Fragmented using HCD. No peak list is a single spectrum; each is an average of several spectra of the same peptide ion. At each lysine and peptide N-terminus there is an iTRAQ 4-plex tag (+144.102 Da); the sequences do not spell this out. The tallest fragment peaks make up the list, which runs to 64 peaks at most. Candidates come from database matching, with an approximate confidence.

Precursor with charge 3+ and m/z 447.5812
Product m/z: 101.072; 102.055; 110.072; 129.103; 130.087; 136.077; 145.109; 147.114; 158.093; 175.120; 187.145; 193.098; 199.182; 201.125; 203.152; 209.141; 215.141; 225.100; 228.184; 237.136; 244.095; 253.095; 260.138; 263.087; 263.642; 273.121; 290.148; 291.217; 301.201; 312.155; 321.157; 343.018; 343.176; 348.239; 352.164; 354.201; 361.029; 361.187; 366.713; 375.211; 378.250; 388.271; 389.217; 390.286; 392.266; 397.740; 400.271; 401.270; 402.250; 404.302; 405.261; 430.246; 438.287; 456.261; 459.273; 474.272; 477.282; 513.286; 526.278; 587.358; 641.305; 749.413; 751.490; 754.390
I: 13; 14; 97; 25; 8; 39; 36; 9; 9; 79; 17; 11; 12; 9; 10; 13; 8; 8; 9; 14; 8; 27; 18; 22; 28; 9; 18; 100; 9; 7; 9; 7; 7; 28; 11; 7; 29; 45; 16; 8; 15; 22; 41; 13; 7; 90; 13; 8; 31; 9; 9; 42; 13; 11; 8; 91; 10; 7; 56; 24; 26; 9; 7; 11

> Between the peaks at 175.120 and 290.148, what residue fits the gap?
The spacing of 115.028 matches aspartate (D), whose residue mass is 115.027.

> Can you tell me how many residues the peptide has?
A total of 10 residues.

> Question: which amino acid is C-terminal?
The residue is arginine (R).

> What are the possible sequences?
DTLIIDHVDR
Assignment confidence: 99%

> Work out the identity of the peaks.
110.07 imm H, 145.11 cleaved tag, 158.09 y(1)-NH3, 175.12 y(1), 187.15 internal-TL-CO, 209.14 internal-HV-CO, 215.14 internal-TL, 225.10 internal-DH-CO, 237.14 internal-HV, 253.10 internal-DH, 260.14 b(1), 263.64 y(4) 2+, 273.12 y(2)-NH3, 290.15 y(2), 321.16 y(5) 2+, 343.18 b(2)-H2O, 352.16 internal-DHV, 361.19 b(2), 389.22 y(3), 456.26 b(3)-H2O, 474.27 b(3), 526.28 y(4), 587.36 b(4), 641.31 y(5), 754.39 y(6)